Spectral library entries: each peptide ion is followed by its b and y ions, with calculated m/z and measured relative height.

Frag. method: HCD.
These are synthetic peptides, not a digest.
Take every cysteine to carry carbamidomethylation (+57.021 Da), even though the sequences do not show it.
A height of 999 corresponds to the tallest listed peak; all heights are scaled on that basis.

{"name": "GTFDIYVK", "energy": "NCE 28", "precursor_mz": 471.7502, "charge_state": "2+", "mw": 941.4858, "mzs": [147.1128,159.0764,246.1812,392.7156,409.2445,421.1718,443.2395,522.3286,534.2559,637.3555,784.4240], "intensities": [170,330,120,240,190,30,40,300,10,569,999], "ion": ["y1","b2","y2","y6^2","y3","b4","y7^2","y4","b5","y5","y6"]}

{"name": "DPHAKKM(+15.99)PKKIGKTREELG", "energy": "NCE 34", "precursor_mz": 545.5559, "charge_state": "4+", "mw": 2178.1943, "mzs": [189.1234,213.0870,350.1459,416.7298,445.2405,452.6050,501.7826,526.3046,544.3151,565.8300,587.0135,610.6925,656.3788,664.3667,678.4039,702.0613,704.3574,889.4738], "intensities": [105,105,158,53,53,105,105,53,105,105,210,999,894,210,368,53,210,53], "ion": ["y2","b2","b3","y7^2","y8^2","y12^3","y9^2","b14^3","y14^3","y10^2","y15^3","y16^3","y17^3","b17^3","y12^2","b18^3","y6","y8"]}

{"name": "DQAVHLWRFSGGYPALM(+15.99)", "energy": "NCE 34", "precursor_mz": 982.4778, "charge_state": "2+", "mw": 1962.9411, "mzs": [166.0532,244.0928,279.1373,315.1299,350.1744,414.1983,447.2272,503.7645,551.2573,577.2987,610.2905,620.8147,649.3254,664.3413,677.8362,759.3679,775.8823,807.8942,843.4128,850.4206,899.9548,1006.5217,1114.5350,1153.5901,1240.6222,1297.6437,1300.6143,1354.6650,1413.6984,1517.7284], "intensities": [519,619,769,839,100,120,999,30,350,20,50,40,70,250,410,589,60,200,400,60,90,80,40,30,50,30,100,110,50,140], "ion": ["y1","b2","y2","b3","y3","b4","y4","b8^2","b5","b9^2","y5","b10^2","b11^2","b6","b12^2","b13^2","y13^2","b14^2","b15^2","b7","b16^2","b8","y10","b9","b10","b11","y11","b12","y12","b13"]}

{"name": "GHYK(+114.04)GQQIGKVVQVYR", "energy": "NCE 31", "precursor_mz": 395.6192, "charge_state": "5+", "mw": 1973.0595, "mzs": [175.1190,195.0876,300.6481,329.1588,338.1823,358.1510,393.1881,437.2507,457.2174,474.7849,565.3093,600.2889,655.8518,664.3777,763.4461,785.3689,1026.5116], "intensities": [440,579,90,60,999,180,150,699,70,320,270,60,50,519,430,50,50], "ion": ["y1","b2","b4^2","b5^2","y2","b3","b6^2","y3","b7^2","y8^2","y4","b4","b11^2","y5","y6","b6","b8"]}

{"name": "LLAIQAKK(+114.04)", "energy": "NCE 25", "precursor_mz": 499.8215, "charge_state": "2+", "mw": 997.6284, "mzs": [227.1754,261.1557,294.6768,298.2125,351.2189,386.7374,389.2507,411.2966,443.2794,460.2878,539.3552,588.3464,701.4304,772.4676,885.5516], "intensities": [470,50,20,310,40,120,50,60,80,180,30,370,320,999,90], "ion": ["b2","y1","y4^2","b3","y5^2","y6^2","y2","b4","y7^2","y3","b5","y4","y5","y6","y7"]}

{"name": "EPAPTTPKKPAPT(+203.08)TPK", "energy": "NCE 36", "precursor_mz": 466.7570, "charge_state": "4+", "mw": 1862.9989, "mzs": [147.1128,244.1656,345.2133,634.3665,746.3931,914.4829,1267.7256], "intensities": [210,999,180,210,30,60,20], "ion": ["y1","y2","y3","y10^2","y5","y7","y10"]}

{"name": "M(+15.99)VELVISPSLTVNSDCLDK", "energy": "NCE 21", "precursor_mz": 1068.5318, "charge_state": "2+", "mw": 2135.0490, "mzs": [147.1128,247.1111,262.1397,375.2238,376.1537,489.2378,535.2545,588.3062,650.2814,701.3902,737.3134,788.4222,851.3564,880.9586,945.4799,950.4247,972.5070,1051.4724,1085.5911,1164.5565,1186.6388,1251.5885,1285.7072,1348.6414,1435.6733,1548.7574,1647.8258,1760.9099,1889.9525], "intensities": [10,100,20,10,190,430,30,799,20,539,40,500,100,20,40,30,20,110,40,30,20,30,20,999,899,599,130,60,20], "ion": ["y1","b2","y2","y3","b3","b4","y4","b5","y5","b6","y6","b7","y7","y16^2","y17^2","y8","b9","y9","b10","y10","b11","y11","b12","y12","y13","y14","y15","y16","y17"]}

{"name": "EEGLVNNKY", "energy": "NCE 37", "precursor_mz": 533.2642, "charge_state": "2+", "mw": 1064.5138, "mzs": [182.0812,259.0925,310.1761,316.1139,424.2191,429.1980,538.2620,637.3304,750.4145,807.4359], "intensities": [291,367,759,341,493,38,999,885,63,316], "ion": ["y1","b2","y2","b3","y3","b4","y4","y5","y6","y7"]}

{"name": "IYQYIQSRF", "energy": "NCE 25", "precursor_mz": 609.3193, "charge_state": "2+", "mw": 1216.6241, "mzs": [166.0863,277.1547,322.1874,325.6847,405.2133,409.2194,471.2456,526.7798,537.2780,552.7773,568.2766,650.3621,681.3607,809.4192,813.4254,941.4839,1052.5524,1104.5472], "intensities": [60,430,50,30,490,230,220,90,529,200,170,519,50,20,999,999,20,190], "ion": ["y1","b2","y2","y5^2","b3","y3","y7^2","b8^2","y4","y8^2","b4","y5","b5","b6","y6","y7","b8","y8"]}

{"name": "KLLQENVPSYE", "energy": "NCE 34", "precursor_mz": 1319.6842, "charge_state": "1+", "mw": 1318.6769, "mzs": [148.0604,242.1863,311.1237,355.2704,398.1558,483.3289,495.2086,594.2770,612.3715,726.4145,825.4828,922.5356,1009.5677,1172.6310], "intensities": [10,30,100,90,20,70,400,40,220,330,999,40,30,50], "ion": ["y1","b2","y2","b3","y3","b4","y4","y5","b5","b6","b7","b8","b9","b10"]}